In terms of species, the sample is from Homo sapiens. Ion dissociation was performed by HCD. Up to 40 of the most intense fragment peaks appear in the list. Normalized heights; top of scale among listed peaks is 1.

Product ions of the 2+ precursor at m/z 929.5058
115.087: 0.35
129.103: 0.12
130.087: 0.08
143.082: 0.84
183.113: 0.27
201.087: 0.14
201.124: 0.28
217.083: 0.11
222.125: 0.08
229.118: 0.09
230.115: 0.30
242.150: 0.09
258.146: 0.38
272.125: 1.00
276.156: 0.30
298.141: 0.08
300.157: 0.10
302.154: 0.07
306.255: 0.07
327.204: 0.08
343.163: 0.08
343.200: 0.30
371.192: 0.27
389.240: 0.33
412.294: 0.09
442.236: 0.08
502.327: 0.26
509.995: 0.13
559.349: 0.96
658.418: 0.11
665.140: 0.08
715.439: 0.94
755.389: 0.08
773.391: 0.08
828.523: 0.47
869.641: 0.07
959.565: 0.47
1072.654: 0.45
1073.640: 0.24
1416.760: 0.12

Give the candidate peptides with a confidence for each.
1) AAEVADTQLMLGVGLIEK (99%)

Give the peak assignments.
276.16 → y2
389.24 → y3
502.33 → y4
559.35 → y5
658.42 → y6
715.44 → y7
828.52 → y8
959.57 → y9
1072.65 → y10
143.08 → b2
272.13 → b3
371.19 → b4
442.24 → b5
129.10 → y1-H2O
130.09 → y1-NH3
258.15 → y2-H2O
115.09 → a2
343.20 → a4
201.09 → int(AE)
201.12 → int(EV-CO)
217.08 → int(DT)
229.12 → int(EV)
230.12 → int(TQ)
242.15 → int(QL)
300.16 → int(AEV)
302.15 → int(MLG)
327.20 → int(LGVG)

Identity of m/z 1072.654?
The peak at m/z 1072.654 is y10: the last 10 residues (LMLGVGLIEK), charge 1+.